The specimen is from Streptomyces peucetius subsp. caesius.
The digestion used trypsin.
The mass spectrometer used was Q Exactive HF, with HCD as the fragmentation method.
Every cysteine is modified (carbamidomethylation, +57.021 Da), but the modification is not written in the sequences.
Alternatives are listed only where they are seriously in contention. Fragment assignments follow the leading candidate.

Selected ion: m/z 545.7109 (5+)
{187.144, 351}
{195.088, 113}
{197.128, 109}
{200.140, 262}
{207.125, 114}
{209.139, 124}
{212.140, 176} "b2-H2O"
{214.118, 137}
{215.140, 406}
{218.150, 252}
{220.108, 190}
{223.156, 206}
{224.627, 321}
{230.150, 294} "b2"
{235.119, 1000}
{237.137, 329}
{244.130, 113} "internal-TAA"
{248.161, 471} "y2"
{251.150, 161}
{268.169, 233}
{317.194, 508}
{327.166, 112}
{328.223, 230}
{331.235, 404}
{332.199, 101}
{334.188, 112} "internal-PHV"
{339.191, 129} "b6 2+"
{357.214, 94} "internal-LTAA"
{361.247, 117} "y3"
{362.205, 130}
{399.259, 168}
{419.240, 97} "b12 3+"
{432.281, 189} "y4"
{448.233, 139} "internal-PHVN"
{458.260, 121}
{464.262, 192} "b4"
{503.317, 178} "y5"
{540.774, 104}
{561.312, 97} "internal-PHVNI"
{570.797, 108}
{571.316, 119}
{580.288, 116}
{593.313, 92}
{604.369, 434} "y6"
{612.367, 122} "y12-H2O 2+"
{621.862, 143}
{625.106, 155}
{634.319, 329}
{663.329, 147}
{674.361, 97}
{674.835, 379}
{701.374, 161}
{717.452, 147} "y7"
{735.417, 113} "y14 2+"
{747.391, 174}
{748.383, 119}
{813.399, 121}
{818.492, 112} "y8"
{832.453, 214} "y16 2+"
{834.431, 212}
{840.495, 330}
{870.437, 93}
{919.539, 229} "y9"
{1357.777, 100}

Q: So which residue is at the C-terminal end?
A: The residue is lysine (K).

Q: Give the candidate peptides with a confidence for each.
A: TKPHVNIGTIGHIDHGKTTLTAAITK (0.99)